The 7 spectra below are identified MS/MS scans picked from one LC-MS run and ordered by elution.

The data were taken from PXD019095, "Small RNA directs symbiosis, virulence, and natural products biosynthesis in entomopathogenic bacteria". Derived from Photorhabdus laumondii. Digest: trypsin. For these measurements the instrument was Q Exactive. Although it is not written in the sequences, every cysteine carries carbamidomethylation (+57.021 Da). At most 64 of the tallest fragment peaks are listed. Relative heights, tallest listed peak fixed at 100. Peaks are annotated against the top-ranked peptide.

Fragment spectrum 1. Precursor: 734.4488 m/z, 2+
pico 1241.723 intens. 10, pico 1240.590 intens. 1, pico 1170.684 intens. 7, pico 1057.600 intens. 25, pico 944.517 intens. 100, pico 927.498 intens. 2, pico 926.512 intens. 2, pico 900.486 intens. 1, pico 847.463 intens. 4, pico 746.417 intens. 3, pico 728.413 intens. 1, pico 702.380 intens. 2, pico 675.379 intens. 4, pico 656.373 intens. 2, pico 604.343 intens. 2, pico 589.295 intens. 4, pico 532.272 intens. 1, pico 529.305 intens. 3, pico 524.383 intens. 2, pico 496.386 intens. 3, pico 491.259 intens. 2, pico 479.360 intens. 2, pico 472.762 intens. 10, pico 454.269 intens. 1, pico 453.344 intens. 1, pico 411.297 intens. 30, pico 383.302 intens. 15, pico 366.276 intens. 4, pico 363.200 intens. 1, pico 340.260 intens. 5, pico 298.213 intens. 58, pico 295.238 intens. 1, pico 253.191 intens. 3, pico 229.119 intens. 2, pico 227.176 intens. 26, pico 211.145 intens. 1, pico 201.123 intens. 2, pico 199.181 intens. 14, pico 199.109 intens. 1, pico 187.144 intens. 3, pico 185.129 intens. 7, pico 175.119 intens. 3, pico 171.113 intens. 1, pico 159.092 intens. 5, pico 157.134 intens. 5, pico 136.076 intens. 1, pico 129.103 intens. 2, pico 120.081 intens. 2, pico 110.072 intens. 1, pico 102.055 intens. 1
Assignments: 157.13 = LA-CO internal; 171.11 = PT-CO internal; 175.12 = y1; 185.13 = LA internal; 199.11 = PT internal; 199.18 = a2; 211.15 = LP internal; 227.18 = b2; 298.21 = b3; 363.20 = y3; 383.30 = a4; 411.30 = b4; 454.27 = PTAAL internal; 472.76 = y9++; 491.26 = y4; 496.39 = a5; 524.38 = b5; 529.31 = y10++; 604.34 = y5; 675.38 = y6; 746.42 = y7; 847.46 = y8; 926.51 = y9-H2O; 927.50 = y9-NH3; 944.52 = y9; 1057.60 = y10; 1170.68 = y11; 1241.72 = y12
Assignment: ILAILPTAALQTSR 99%
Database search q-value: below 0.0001
Taxon: Photorhabdus laumondii
Stretches of unproven order: T12-S13

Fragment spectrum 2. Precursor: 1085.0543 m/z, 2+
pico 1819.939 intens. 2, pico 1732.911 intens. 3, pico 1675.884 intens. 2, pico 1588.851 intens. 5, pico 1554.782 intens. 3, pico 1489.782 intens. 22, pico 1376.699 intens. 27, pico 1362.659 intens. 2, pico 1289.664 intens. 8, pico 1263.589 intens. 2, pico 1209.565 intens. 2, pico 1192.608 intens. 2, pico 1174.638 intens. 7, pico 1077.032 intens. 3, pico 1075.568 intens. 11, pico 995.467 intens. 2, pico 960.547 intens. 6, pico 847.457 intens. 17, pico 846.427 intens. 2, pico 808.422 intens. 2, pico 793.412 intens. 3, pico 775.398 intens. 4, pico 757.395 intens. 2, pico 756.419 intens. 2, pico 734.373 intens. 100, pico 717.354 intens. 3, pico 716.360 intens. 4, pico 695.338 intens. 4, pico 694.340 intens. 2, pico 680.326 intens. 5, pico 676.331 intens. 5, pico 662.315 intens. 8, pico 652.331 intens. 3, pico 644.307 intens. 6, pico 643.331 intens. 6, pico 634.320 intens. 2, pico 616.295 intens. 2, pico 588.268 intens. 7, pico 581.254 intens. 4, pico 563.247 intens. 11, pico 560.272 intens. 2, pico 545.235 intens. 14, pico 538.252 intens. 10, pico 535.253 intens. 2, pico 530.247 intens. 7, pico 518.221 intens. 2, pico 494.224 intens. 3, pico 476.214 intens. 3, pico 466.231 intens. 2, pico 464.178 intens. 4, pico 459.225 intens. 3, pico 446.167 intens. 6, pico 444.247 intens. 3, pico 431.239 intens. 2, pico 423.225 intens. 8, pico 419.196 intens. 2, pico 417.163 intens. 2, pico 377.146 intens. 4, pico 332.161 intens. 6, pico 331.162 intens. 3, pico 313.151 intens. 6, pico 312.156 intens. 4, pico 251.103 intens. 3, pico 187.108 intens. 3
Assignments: 187.11 = b2; 251.10 = SY internal; 312.16 = PVD internal; 331.16 = SGSV internal; 332.16 = b3-H2O; 417.16 = SDVD internal; 419.20 = b4-H2O; 423.23 = y3; 459.23 = PVDF internal; 466.23 = a5; 476.21 = b5-H2O; 494.22 = b5; 538.25 = y4; 563.25 = b6-H2O; 581.25 = b6; 588.27 = PVDFE internal; 652.33 = a7; 662.32 = b7-H2O; 680.33 = b7; 716.36 = y6-H2O; 717.35 = y6-NH3; 734.37 = y6; 775.40 = b8-H2O; 793.41 = b8; 847.46 = y7; 960.55 = y8; 995.47 = b10; 1075.57 = y9; 1174.64 = y10; 1209.57 = b12; 1289.66 = y11; 1376.70 = y12; 1489.78 = y13; 1588.85 = y14; 1675.88 = y15; 1732.91 = y16; 1819.94 = y17
Assignment: VSYSGSVISDVDIIPVDFEK 99%
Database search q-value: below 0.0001
Taxon: Photorhabdus laumondii
Stretches of unproven order: V1-S2, P15-V16, F18-K20
Looks chimeric with: MVTFHTNFGDIVINTFADK (2+), giving 616.30 = b5; 695.34 = y6; 808.42 = y7; 1192.61 = y11; 1263.59 = b11; 1362.66 = b12; 1554.78 = y14

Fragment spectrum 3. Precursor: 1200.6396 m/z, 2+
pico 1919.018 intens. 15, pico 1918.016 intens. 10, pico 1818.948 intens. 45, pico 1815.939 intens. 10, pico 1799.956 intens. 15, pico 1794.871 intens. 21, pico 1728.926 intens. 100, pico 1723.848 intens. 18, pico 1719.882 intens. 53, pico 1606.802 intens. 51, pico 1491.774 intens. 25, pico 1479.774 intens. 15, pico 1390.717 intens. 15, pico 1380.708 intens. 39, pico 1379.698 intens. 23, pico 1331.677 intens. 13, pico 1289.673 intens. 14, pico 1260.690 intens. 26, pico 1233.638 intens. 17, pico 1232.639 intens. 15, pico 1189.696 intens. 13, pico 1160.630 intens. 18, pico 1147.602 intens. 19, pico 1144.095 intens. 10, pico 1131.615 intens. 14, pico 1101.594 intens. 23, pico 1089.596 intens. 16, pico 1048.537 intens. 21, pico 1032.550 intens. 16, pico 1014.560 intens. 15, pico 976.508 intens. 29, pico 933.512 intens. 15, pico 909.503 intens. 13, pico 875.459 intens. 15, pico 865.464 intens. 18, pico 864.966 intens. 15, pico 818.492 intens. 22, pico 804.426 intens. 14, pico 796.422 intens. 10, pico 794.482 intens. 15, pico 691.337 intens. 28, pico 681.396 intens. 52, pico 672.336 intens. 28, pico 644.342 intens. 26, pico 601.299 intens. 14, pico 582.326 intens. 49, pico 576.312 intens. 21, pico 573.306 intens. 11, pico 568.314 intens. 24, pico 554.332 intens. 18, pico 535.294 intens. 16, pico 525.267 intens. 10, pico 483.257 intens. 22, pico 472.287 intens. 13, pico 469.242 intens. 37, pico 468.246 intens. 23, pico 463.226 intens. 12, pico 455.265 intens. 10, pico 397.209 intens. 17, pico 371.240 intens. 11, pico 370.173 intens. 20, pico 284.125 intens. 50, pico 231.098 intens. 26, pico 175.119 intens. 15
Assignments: 175.12 = y1; 370.17 = PSGGA internal; 455.27 = a6; 463.23 = y4; 469.24 = PSGGAV internal; 483.26 = b6; 554.33 = a7; 576.31 = y5; 582.33 = b7; 681.40 = b8; 691.34 = y6; 794.48 = b9; 804.43 = y7; 875.46 = y8; 909.50 = b10; 976.51 = y9; 1089.60 = y10; 1144.10 = y23++; 1160.63 = y11; 1289.67 = y12; 1390.72 = y13; 1491.77 = y14; 1606.80 = y15; 1719.88 = y16; 1818.95 = y17; 1918.02 = y18; 1919.02 = y18 isotope
Assignment: LPSGGAVVIDTTEALTAIDINSSR 99%
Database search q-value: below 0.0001
Taxon: Photorhabdus laumondii
Stretches of unproven order: P2-A6, N21-S23

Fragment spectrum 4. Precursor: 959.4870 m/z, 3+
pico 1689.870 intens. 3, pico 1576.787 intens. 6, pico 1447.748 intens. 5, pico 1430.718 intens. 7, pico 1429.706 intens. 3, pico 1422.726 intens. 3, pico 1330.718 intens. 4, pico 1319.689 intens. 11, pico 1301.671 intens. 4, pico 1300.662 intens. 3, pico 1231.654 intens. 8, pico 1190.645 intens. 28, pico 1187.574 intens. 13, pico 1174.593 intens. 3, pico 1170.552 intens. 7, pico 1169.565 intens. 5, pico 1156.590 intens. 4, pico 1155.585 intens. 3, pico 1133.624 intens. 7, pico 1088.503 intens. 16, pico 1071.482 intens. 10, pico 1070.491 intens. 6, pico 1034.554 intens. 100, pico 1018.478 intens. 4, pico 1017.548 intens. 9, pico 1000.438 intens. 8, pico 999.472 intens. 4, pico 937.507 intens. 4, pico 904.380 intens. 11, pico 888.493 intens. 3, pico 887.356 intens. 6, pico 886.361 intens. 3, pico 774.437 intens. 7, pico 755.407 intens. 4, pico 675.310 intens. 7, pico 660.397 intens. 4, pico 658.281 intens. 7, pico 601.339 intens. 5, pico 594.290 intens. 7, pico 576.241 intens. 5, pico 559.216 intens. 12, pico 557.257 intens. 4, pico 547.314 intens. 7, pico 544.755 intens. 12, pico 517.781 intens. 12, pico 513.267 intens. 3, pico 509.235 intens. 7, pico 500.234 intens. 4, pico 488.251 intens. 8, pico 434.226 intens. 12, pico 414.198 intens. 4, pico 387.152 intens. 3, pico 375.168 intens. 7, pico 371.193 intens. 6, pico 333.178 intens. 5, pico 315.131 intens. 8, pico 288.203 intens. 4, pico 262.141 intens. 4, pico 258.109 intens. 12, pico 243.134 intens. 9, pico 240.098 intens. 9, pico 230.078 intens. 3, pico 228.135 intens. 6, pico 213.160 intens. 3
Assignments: 213.16 = VL internal; 228.14 = NL internal; 230.08 = DN internal; 240.10 = EQ-H2O internal; 243.13 = LE internal; 258.11 = EQ internal; 262.14 = y2; 315.13 = QEG internal; 333.18 = y3; 371.19 = LEQ internal; 375.17 = PYN internal; 387.15 = EQE internal; 414.20 = NDIA internal; 434.23 = y4; 488.25 = PYNL internal; 500.23 = LEQE internal; 517.78 = y9++; 547.31 = y5; 559.22 = b5-NH3; 576.24 = b5; 601.34 = PYNLL internal; 658.28 = b6-NH3; 660.40 = y6; 675.31 = b6; 774.44 = y7; 887.36 = b8-NH3; 904.38 = b8; 937.51 = y8; 1000.44 = b9-NH3; 1034.55 = y9; 1070.49 = b10-H2O; 1071.48 = b10-NH3; 1088.50 = b10; 1133.62 = y10; 1169.57 = b11-H2O; 1170.55 = b11-NH3; 1187.57 = b11; 1190.65 = y11; 1300.66 = b12; 1301.67 = y12-H2O; 1319.69 = y12; 1429.71 = b13; 1430.72 = y13-NH3; 1447.75 = y13; 1576.79 = y14; 1689.87 = y15
Assignment: QFDNAVNDIAVLEQEGVPYNLLTADK 99%
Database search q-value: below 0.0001
Taxon: Photorhabdus laumondii
Stretches of unproven order: Q1-A5, N7-D8, I9-A10, D25-K26

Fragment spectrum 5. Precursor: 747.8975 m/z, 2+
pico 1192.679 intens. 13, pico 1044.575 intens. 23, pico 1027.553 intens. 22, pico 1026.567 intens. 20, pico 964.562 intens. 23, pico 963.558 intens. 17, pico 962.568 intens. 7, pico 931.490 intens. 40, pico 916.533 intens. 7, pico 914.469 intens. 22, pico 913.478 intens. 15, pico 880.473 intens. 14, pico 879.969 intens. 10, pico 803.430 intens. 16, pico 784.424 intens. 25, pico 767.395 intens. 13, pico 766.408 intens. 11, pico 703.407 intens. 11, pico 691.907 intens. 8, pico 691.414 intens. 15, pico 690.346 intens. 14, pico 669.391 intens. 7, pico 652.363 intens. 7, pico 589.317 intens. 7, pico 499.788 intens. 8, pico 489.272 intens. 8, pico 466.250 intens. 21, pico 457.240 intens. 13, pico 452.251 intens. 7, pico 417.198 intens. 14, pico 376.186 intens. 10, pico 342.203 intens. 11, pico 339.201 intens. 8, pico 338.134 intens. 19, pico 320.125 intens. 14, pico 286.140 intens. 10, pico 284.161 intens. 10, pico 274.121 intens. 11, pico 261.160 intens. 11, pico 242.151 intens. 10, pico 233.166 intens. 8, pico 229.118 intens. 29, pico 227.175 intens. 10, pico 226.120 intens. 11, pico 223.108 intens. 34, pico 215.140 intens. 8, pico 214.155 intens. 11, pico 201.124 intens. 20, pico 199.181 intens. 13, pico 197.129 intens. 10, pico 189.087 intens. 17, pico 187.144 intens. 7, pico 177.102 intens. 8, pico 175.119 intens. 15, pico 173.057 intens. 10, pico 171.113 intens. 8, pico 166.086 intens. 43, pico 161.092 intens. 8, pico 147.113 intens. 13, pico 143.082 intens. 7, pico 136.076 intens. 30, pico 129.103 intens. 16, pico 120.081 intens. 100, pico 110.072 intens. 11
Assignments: 120.08 = imm. F; 166.09 = y1; 173.06 = DG internal; 199.18 = LI-CO internal; 201.12 = LD-CO internal; 214.16 = a2; 223.11 = y2; 227.18 = LI internal; 229.12 = LD internal; 233.17 = FL-CO internal; 242.15 = b2; 261.16 = FL internal; 286.14 = IDG internal; 320.13 = y3-H2O; 338.13 = y3; 342.20 = LID internal; 376.19 = LDF internal; 457.24 = b8-H2O++; 466.25 = b8++; 489.27 = LDFL internal; 652.36 = b6-NH3; 669.39 = b6; 766.41 = b7-H2O; 767.40 = b7-NH3; 784.42 = b7; 913.48 = b8-H2O; 914.47 = b8-NH3; 931.49 = b8; 1026.57 = b9-H2O; 1027.55 = b9-NH3; 1044.58 = b9
Assignment: QIKDALDFLIDGF 99%
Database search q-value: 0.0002
Taxon: Photorhabdus laumondii
Stretches of unproven order: Q1-I2, K3-L6

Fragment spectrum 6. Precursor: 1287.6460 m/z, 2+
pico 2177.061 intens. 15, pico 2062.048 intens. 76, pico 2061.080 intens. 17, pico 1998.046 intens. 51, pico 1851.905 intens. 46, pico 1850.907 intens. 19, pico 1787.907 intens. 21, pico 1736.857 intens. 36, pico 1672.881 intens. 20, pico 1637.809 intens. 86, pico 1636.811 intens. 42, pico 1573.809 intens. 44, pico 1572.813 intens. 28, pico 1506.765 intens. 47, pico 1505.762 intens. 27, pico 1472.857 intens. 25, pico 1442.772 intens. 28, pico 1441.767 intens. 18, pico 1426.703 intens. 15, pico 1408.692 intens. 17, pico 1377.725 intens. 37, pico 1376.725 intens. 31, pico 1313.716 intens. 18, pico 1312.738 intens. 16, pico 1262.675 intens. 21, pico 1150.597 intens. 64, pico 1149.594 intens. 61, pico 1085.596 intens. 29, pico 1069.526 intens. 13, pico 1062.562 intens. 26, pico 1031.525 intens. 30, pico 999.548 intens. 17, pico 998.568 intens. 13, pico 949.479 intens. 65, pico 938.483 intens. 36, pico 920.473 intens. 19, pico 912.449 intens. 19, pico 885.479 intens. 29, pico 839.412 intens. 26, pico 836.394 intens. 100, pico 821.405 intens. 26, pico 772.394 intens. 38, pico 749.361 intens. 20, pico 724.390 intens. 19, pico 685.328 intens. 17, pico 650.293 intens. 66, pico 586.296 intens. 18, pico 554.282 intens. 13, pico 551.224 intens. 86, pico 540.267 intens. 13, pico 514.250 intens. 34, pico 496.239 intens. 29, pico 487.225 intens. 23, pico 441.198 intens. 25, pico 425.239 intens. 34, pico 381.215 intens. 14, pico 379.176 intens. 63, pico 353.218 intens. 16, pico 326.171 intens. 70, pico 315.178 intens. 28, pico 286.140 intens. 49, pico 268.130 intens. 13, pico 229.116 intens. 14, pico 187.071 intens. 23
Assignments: 187.07 = b2; 229.12 = LD internal; 268.13 = b3-H2O; 286.14 = b3; 315.18 = y3-CH4SO; 326.17 = LDP internal; 379.18 = y3; 381.22 = b4-H2O; 425.24 = VLDP internal; 441.20 = DPLD internal; 487.23 = y5-CH4SO; 496.24 = b5-H2O; 514.25 = b5; 551.22 = y5; 586.30 = y6-CH4SO; 650.29 = y6; 685.33 = PLDVME internal; 724.39 = b7; 749.36 = y7; 772.39 = y8-CH4SO; 821.41 = b8-H2O; 836.39 = y8; 839.41 = b8; 885.48 = y9-CH4SO; 920.47 = b9-H2O; 938.48 = b9; 949.48 = y9; 998.57 = y10-CH4SO; 1062.56 = y10; 1069.53 = b10; 1085.60 = y11-CH4SO; 1149.59 = y11; 1150.60 = y11 isotope; 1262.68 = y12; 1312.74 = y13-CH4SO; 1376.73 = y13; 1377.73 = y13 isotope; 1441.77 = y14-CH4SO; 1442.77 = y14-CH4SO isotope; 1505.76 = y14; 1506.77 = y14 isotope; 1572.81 = y15-CH4SO; 1573.81 = y15-CH4SO isotope; 1636.81 = y15; 1850.91 = y17
Assignment: EGVLDPLDVMENLSIISVVGDGM[Oxidation]R 99%
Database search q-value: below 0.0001
Taxon: Photorhabdus laumondii
Stretches of unproven order: E1-G2, L4-D5, P6-L7, G20-D21, G22-R24

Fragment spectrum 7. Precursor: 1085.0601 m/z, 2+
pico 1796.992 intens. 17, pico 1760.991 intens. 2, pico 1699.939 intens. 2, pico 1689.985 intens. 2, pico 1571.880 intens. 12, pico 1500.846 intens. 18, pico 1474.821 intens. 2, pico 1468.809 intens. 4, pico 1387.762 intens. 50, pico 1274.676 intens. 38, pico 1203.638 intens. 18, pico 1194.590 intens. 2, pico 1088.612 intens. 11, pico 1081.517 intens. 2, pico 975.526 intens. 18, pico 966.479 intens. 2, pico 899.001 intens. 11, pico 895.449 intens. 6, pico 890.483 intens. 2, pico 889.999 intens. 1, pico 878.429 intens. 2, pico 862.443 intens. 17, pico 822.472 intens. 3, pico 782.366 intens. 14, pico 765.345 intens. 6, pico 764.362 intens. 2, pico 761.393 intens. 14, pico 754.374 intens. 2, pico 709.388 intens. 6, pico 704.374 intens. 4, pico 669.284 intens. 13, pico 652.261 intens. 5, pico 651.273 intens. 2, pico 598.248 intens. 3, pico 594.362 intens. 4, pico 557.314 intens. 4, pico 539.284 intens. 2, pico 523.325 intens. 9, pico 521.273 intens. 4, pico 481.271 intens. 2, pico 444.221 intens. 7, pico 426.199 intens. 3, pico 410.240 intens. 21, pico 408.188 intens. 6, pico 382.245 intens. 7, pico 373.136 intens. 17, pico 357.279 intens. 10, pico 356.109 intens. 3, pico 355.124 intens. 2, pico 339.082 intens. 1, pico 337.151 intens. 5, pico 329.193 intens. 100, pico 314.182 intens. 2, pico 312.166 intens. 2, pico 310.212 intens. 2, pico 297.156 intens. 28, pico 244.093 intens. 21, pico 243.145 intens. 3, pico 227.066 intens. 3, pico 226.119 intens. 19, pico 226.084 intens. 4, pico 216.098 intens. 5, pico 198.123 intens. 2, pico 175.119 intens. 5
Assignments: 175.12 = y1; 198.12 = PQ-CO internal; 216.10 = a2; 226.08 = b2-H2O; 226.12 = PQ internal; 227.07 = b2-NH3; 244.09 = b2; 297.16 = PQA internal; 312.17 = y3-NH3; 329.19 = y3; 355.12 = b3-H2O; 356.11 = b3-NH3; 373.14 = b3; 410.24 = PQAI internal; 426.20 = EPQA internal; 444.22 = y4; 523.33 = PQAII internal; 594.36 = PQAIIA internal; 598.25 = b5; 651.27 = b6-H2O; 652.26 = b6-NH3; 669.28 = b6; 704.37 = y6; 754.37 = a7; 761.39 = y7; 764.36 = b7-H2O; 765.35 = b7-NH3; 782.37 = b7; 862.44 = y8; 878.43 = b8-NH3; 890.00 = y17-H2O++; 890.48 = y17-NH3++; 895.45 = b8; 899.00 = y17++; 975.53 = y9; 1081.52 = b10; 1088.61 = y10; 1194.59 = b11; 1203.64 = y11; 1274.68 = y12; 1387.76 = y13; 1500.85 = y14; 1571.88 = y15; 1699.94 = y16; 1796.99 = y17
Assignment: NEEPQAIIADILTGFLDPGR 99%
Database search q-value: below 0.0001
Taxon: Photorhabdus laumondii
Stretches of unproven order: N1-E2, F15-L16, P18-G19